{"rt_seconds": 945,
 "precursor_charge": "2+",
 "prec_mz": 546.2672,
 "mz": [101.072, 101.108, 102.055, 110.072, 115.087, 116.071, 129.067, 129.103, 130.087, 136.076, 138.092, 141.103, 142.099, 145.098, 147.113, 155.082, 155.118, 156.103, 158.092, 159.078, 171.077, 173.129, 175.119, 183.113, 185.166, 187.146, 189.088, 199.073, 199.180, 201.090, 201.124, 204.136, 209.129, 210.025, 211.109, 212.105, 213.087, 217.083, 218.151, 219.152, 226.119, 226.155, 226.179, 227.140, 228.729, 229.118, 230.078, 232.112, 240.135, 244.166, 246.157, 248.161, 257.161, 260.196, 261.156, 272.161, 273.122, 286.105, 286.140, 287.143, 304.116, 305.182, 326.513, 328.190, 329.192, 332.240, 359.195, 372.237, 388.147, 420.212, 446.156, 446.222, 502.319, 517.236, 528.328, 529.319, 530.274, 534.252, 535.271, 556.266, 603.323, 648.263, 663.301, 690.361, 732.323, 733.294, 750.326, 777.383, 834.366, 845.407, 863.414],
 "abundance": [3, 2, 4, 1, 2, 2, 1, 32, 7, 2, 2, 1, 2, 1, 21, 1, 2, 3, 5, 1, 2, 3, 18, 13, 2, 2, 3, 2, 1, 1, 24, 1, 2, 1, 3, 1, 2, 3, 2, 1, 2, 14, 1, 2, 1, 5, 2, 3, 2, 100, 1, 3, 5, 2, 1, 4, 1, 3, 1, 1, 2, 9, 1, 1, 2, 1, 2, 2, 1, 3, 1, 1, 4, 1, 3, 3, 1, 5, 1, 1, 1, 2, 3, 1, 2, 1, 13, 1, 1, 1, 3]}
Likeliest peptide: EVISENDGTK
Match probability: 0.90
Mass error: +5.1 ppm; Explained intensity: 35%; Source protein: Seminal fluid protein 78E, isoform B (Sfp78E, M9PG65); Location: 134-143; Species: Drosophila melanogaster; Observed mass: 1090.520 Da; Residues the ladder does not order: E1-V2
Peak labels:
129.10	y1-H2O
201.12	a2
147.11	y1
750.33	y7
305.18	y3
130.09	y1-NH3
534.25	y5
229.12	b2
102.06	a1
211.11	b2-H2O
663.30	y6
420.21	y4
248.16	y2
863.41	y8
101.11	Imm-K
732.32	y7-H2O
845.41	y8-H2O
446.16	int SEND
733.29	y7-NH3
388.15	int NDGT

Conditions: Species of origin: Drosophila melanogaster. Experimental condition: extract: affinity pull-down. The digestion used trypsin. Fragmentation by HCD; spectra measured on Q Exactive.